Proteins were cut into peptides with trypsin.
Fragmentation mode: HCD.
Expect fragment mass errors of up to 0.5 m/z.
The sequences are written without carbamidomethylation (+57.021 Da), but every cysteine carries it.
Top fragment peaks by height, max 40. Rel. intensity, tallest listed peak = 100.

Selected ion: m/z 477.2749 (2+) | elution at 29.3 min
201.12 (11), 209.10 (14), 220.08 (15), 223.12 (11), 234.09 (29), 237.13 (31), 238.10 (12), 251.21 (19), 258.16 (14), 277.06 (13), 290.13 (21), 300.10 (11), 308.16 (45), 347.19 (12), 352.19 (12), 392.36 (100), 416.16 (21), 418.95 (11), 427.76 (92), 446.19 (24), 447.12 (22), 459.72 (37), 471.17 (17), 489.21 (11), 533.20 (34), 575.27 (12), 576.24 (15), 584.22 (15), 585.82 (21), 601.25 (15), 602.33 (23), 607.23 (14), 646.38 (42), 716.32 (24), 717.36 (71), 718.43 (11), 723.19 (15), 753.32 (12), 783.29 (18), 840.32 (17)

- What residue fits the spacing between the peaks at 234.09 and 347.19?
  A residue mass of 113.08, that of leucine or isoleucine (L/I), matches the observed gap of 113.10.

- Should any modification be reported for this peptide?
  The answer is no.

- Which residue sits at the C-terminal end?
  K, that is, lysine.

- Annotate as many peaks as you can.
  y7^2+: 392.36
b3: 308.16
y6: 646.38
y5: 533.20
y2: 234.09
b3-H2O: 290.13
y7: 783.29
b6: 607.23
y3: 347.19

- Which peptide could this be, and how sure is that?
  1) GLHLGELSK: confident, 99%

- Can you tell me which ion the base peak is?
  You are looking at y7^2+ at m/z 392.36, which corresponds to the last 7 residues (HLGELSK), charge 2+.